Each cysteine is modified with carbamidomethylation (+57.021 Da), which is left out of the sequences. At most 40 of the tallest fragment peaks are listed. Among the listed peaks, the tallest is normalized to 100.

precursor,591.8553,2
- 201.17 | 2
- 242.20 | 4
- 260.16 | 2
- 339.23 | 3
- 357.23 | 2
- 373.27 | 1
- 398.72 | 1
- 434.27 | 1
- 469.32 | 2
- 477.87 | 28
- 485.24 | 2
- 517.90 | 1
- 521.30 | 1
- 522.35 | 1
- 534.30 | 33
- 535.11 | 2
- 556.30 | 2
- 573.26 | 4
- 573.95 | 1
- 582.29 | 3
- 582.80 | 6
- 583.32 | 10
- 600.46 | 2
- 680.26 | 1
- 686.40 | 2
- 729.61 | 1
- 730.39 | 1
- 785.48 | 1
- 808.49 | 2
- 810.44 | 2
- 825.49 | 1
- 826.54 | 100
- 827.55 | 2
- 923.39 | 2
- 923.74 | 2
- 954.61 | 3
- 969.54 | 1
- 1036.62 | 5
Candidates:
1) DLKPENILLK (moderate)
2) DLKPENILIK (very low)
I/L variants: identical fragment masses.
Fragment ions for the first candidate: 826.54 [y7+] | 534.30 [y9++] | 477.87 [y8++] | 582.80 [prec-H2O++] | 1036.62 [b9+] | 242.20 [y2-H2O+] | 954.61 [y8+] | 339.23 [b3-H2O+] | 827.55 [y7+ 13C] | 469.32 [y4-NH3+] | 810.44 [b7+] | 260.16 [y2+] | 373.27 [y3+]

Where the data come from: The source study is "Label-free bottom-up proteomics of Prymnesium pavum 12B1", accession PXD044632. Source species: Prymnesium parvum. Recorded for this sample: strain: 12B1; material: lyophilized cell pellet; extract: tryptic peptides (urea/SDS lysate). The proteins had been digested by trypsin. MS/MS on Orbitrap Fusion, fragmentation by CID. Fragments were measured at unit resolution, so match them within 0.5 m/z.